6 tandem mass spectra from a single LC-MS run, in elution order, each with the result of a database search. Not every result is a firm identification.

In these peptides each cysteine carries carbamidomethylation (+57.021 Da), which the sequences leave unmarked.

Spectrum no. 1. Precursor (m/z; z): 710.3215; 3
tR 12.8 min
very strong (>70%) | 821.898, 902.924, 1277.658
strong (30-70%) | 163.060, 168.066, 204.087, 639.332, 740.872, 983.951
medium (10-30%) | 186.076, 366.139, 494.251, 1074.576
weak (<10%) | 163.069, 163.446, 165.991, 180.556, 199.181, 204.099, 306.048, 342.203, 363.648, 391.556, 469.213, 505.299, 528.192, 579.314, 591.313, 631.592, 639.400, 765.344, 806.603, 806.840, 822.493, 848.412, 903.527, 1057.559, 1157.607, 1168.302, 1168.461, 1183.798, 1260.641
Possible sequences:
1. LIDNN[Glycan:HexNAc2Hex4]KTEK - fairly high, 90%
Interpreted peaks: [(821.898, "Y3++"), (1277.658, "Y1"), (902.924, "Y4++"), (204.087, "ox HexNAc"), (639.332, "Y1++"), (983.951, "Y5++"), (740.872, "Y2++"), (168.066, "ox HexNAc-2H2O"), (1074.576, "Y0"), (186.076, "ox HexNAc-H2O"), (494.251, "Y2+++"), (366.139, "ox HexHexNAc"), (199.181, "a2"), (528.192, "ox Hex2HexNAc"), (505.299, "y4"), (342.203, "b3"), (848.412, "y7")]

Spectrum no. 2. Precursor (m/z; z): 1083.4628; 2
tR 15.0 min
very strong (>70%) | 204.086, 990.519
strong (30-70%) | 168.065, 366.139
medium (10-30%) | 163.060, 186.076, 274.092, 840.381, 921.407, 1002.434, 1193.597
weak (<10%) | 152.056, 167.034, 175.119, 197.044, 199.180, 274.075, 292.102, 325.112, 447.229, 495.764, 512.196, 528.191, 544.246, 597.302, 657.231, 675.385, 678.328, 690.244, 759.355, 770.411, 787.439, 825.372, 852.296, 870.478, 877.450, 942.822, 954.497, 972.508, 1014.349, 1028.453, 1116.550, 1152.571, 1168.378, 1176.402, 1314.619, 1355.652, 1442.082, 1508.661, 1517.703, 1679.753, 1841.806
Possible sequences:
1. LLNGSQR carrying about 1378 Da of N-glycan of unsettled composition - fairly high, 90%
Interpreted peaks: [(990.519, "Y1"), (204.086, "ox HexNAc"), (366.139, "ox HexHexNAc"), (168.065, "ox HexNAc-2H2O"), (186.076, "ox HexNAc-H2O"), (1193.597, "Y2"), (840.381, "Y5++"), (1355.652, "Y3"), (678.328, "Y3++"), (597.302, "Y2++"), (759.355, "Y4++"), (1679.753, "Y5"), (787.439, "Y0"), (528.191, "ox Hex2HexNAc"), (1517.703, "Y4"), (175.119, "y1"), (495.764, "Y1++"), (447.229, "y4"), (544.246, "y5-NH3"), (199.180, "a2")]

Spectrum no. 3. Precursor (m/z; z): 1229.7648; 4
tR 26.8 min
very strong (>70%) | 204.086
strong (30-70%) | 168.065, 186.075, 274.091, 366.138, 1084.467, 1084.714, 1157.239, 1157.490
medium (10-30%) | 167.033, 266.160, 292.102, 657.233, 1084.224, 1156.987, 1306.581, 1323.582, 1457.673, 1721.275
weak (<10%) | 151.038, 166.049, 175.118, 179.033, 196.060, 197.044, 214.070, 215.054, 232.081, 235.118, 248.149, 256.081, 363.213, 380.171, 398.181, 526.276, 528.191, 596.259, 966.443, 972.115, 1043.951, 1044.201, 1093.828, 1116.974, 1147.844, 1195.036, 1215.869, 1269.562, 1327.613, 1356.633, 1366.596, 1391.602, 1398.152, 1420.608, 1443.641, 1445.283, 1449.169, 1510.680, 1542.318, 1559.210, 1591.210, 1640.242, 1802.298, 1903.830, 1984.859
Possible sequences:
1. YPHKPEINSTTHPGADLQENFCR, carrying an N-glycan of composition HexNAc4Hex5NeuAc2 (+2204.772 Da) at an undetermined site - fairly high, 90%
Interpreted peaks: [(204.086, "ox HexNAc"), (366.138, "ox HexHexNAc"), (168.065, "ox HexNAc-2H2O"), (274.091, "ox NeuAc-H2O"), (186.075, "ox HexNAc-H2O"), (292.102, "ox NeuAc"), (1306.581, "y11"), (657.233, "ox HexHexNAcNeuAc"), (1457.673, "Y1++"), (266.160, "int(HK)"), (1721.275, "Y4++"), (966.443, "y7"), (1802.298, "Y5++"), (1640.242, "Y3++"), (972.115, "Y1+++"), (398.181, "b3"), (1147.844, "Y4+++"), (1559.210, "Y2++"), (528.191, "ox Hex2HexNAc"), (380.171, "b3-H2O"), (1443.641, "y12"), (235.118, "int(PH)"), (526.276, "b4"), (596.259, "y4"), (1093.828, "Y3+++"), (363.213, "int(PHK)"), (175.118, "y1")]

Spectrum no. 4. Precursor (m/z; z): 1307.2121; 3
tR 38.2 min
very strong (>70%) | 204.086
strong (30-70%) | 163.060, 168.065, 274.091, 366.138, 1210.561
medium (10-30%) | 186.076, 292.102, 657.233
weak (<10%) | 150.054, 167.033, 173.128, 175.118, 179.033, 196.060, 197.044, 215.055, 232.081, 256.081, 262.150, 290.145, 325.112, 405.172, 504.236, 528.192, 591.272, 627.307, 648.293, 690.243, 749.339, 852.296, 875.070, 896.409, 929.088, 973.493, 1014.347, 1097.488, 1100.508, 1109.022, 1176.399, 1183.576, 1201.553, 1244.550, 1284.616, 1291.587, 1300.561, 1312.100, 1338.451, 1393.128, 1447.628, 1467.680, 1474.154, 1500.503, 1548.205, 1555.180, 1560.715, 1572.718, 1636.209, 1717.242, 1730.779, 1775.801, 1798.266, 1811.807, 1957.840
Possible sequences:
1. SLGSGGSVSQLFSNFTGSVDDR carrying about 1703 Da of N-glycan of unsettled composition - fairly high, 90%
Interpreted peaks: [(204.086, "ox HexNAc"), (366.138, "ox HexHexNAc"), (1210.561, "Y1++"), (168.065, "ox HexNAc-2H2O"), (186.076, "ox HexNAc-H2O"), (528.192, "ox Hex2HexNAc"), (290.145, "y2"), (1109.022, "Y0++"), (648.293, "y6"), (1312.100, "Y2++"), (175.118, "y1"), (749.339, "y7"), (1474.154, "Y4++"), (1393.128, "Y3++"), (405.172, "y3"), (1555.180, "Y5++"), (896.409, "y8"), (173.128, "a2"), (591.272, "y5"), (973.493, "b11"), (929.088, "Y3+++"), (627.307, "b8-H2O"), (1572.718, "y14"), (875.070, "Y2+++"), (1097.488, "y10"), (1467.680, "y13-H2O"), (1244.550, "y11"), (504.236, "y4")]

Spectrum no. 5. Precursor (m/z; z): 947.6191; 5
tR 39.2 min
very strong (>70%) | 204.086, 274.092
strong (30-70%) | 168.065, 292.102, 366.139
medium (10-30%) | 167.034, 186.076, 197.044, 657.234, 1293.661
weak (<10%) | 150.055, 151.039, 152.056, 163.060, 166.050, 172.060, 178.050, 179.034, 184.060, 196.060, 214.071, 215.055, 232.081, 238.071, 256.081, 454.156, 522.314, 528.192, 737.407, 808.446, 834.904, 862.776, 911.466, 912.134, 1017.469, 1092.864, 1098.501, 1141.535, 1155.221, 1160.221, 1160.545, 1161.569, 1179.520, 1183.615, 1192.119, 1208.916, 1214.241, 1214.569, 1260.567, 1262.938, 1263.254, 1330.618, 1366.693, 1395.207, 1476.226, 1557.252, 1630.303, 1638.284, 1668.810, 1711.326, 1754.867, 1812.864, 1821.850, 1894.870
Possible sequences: unassigned

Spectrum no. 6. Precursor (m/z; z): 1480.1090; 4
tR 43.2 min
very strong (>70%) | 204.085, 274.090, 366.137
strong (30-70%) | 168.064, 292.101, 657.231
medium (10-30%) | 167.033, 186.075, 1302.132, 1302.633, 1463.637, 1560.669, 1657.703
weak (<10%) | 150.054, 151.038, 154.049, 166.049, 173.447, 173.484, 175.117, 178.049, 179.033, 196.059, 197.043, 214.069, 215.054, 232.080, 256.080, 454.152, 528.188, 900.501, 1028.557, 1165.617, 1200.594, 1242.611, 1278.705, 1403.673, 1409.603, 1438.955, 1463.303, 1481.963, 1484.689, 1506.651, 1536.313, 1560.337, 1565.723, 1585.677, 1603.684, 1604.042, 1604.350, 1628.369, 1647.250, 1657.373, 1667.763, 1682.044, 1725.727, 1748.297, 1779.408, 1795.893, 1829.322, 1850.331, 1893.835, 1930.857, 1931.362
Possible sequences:
1. FN[Glycan:HexNAc6Hex7NeuAc4]LTETSEAEIHQSFQHLLR - fairly high, 90%
Interpreted peaks: [(204.085, "ox HexNAc"), (274.090, "ox NeuAc-H2O"), (366.137, "ox HexHexNAc"), (168.064, "ox HexNAc-2H2O"), (657.231, "ox HexHexNAcNeuAc"), (292.101, "ox NeuAc"), (186.075, "ox HexNAc-H2O"), (1302.633, "Y1++ isotope"), (1302.132, "Y1++"), (1403.673, "Y2++"), (1565.723, "Y4++"), (1165.617, "y9"), (528.188, "ox Hex2HexNAc"), (1484.689, "Y3++"), (1200.594, "Y0++"), (900.501, "y7"), (1028.557, "y8"), (1278.705, "y10"), (1795.893, "y15"), (175.117, "y1")]

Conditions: Protease used: trypsin. Note that fragmentation was by HCD.